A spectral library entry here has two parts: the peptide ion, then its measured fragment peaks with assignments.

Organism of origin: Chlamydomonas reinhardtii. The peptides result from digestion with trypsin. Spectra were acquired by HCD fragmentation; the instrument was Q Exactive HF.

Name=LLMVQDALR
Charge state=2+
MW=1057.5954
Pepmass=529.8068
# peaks
101.072  121 = imm Q
104.054  197 = imm M
110.072  283
115.087  85
120.081  172
126.580  72
129.055  81
129.091  107
129.102  159
130.086  83
131.071  98
136.076  120
143.081  63
147.102  325
147.113  146
159.092  145
169.134  137
173.128  141
175.119  296 = y1
181.063  75
187.144  98
199.181  999 = a2
203.122  229 = int MV-CO
213.189  69
227.175  753 = b2
231.117  97 = int MV
300.157  103 = int DAL
304.499  71
358.215  93 = b3
359.239  224 = y3
450.223  79
470.233  109
474.268  118 = y4
485.238  270
521.231  248
602.325  429 = y5
613.338  125
622.305  98
701.394  420 = y6
832.438  872 = y7
834.409  87
Match confidence: almost certain

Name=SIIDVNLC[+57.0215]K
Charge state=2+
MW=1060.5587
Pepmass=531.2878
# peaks
101.060  18
113.060  70
120.081  107
128.107  50
129.055  33
129.091  47
129.103  72 = y1-H2O
130.065  61
130.087  21 = y1-NH3
131.070  214
132.081  32
133.043  25 = imm C(cam)
143.118  24
147.102  936
147.112  46 = y1
149.081  168
157.097  21
159.092  131
159.113  27
170.060  35
173.129  999 = a2
175.119  22
177.102  19
183.113  21 = b2-H2O
183.150  22
185.117  76
187.095  48
199.180  18
201.124  253 = b2
203.128  107
205.106  52
214.118  32
215.103  44
221.138  56
223.118  65
227.082  21
228.134  29
229.118  76
233.165  19
242.149  21
244.108  60
272.125  60
274.121  22
277.164  28
289.132  22 = y2-H2O
295.174  18
304.164  25
307.143  181 = y2
327.201  19 = int VNL
329.145  81 = int DVN
376.185  18
420.228  67 = y3
434.238  20
442.231  76 = int IDVN
517.243  30 = y4-NH3
534.269  68 = y4
555.310  18
633.337  108 = y5
718.382  17
719.388  19
748.365  166 = y6
861.449  176 = y7
863.446  19
875.474  21
Match confidence: almost certain

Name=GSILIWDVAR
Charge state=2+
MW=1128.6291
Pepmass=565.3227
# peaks
102.055  76
104.053  49
110.072  140
112.087  44 = imm R-NH3
115.087  40
120.081  460
129.065  37
129.102  83
130.065  48
130.087  48
131.070  55
136.076  242
141.102  43
143.118  43 = int VA-CO
145.061  50 = b2
147.101  176
147.113  58
149.081  39
155.118  50
157.134  165
158.093  54 = y1-NH3
159.092  112 = imm W
167.093  204
171.113  58 = int VA
173.091  44
173.128  79 = int SI-CO
175.119  409 = y1
183.149  46
185.129  68
185.165  105
199.181  291 = int IL-CO
201.123  88 = int SI
212.102  37
212.139  91
213.124  43
213.159  60
217.134  40
226.118  43
227.175  178 = int IL
229.129  73 = y2-NH3
230.149  103 = a3
240.134  941 = b3-H2O
243.134  42
246.156  103 = y2
249.160  67
258.145  599 = b3
272.174  39
289.159  71
302.113  79 = int WD
308.195  44
326.206  50
328.198  53 = y3-NH3
343.234  135 = a4
345.225  533 = y3
353.218  71 = b4-H2O
371.229  243 = b4
415.196  92 = int IWD
443.222  45 = y4-NH3
460.251  234 = y4
629.302  57 = y5-NH3
646.331  999 = y5
732.321  91
759.415  814 = y6
872.498  606 = y7
Match confidence: almost certain